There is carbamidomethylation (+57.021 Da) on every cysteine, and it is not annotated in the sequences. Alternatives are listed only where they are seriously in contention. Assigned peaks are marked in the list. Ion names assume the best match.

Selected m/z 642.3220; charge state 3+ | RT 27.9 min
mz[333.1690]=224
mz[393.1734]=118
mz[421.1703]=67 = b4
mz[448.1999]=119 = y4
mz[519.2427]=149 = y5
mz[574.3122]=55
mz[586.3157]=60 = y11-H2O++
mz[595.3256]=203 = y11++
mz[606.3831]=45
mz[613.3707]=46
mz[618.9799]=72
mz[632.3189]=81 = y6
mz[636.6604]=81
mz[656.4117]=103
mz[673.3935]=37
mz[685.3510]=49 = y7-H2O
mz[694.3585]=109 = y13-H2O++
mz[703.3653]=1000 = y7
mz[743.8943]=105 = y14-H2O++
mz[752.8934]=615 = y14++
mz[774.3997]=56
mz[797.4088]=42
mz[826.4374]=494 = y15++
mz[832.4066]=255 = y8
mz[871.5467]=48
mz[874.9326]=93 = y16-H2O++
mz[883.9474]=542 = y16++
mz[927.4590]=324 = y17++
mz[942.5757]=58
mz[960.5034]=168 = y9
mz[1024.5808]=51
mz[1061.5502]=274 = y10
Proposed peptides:
  ASDFVTDKTKEALADGEK | high
Precursor mass error: +0.8 ppm; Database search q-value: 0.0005; Neutral mass: 1923.944 Da

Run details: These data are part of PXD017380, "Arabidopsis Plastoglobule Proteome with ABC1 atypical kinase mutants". The biological material was derived from Arabidopsis thaliana. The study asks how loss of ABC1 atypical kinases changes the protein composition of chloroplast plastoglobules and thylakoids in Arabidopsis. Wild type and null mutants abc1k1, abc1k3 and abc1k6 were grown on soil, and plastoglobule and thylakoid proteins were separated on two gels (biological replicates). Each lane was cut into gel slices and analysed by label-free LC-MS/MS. Experimental condition: strain: Col-0; time: 2.5 weeks growth; medium: soil, 16 hour photoperiod. Digestion: trypsin. Instrument for these spectra: Q Exactive.